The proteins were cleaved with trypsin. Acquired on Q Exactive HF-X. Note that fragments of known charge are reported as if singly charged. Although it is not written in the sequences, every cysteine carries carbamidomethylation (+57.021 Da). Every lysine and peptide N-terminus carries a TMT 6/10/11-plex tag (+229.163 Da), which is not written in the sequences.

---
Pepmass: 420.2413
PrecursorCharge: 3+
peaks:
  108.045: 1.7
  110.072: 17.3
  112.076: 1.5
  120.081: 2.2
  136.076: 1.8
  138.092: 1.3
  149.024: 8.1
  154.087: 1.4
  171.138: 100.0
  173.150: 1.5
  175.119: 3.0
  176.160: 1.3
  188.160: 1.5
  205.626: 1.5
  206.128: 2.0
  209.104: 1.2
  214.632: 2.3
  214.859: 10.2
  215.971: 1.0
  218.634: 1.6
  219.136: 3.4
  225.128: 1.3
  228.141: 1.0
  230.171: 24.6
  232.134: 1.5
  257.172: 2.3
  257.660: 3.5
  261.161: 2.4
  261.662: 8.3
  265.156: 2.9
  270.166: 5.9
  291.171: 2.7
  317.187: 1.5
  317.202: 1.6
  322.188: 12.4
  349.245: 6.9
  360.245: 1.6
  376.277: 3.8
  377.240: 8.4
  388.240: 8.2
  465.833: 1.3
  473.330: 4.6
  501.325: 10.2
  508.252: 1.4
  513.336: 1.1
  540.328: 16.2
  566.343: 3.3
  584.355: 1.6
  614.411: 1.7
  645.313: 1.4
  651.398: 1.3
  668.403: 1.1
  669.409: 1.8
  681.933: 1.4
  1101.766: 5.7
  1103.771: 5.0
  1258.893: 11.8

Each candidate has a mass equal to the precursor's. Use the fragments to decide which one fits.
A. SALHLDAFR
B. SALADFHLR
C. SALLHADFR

The answer is C.

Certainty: 99%
Ion assignments: y1 (175.119), y2 (322.188), y4 (508.252), y5 (645.313), b1 (317.202), b2 (388.240), b3 (501.325), b4 (614.411), a2 (360.245), a3 (473.330), immonium H (110.072), immonium F (120.081), whole tag (230.171)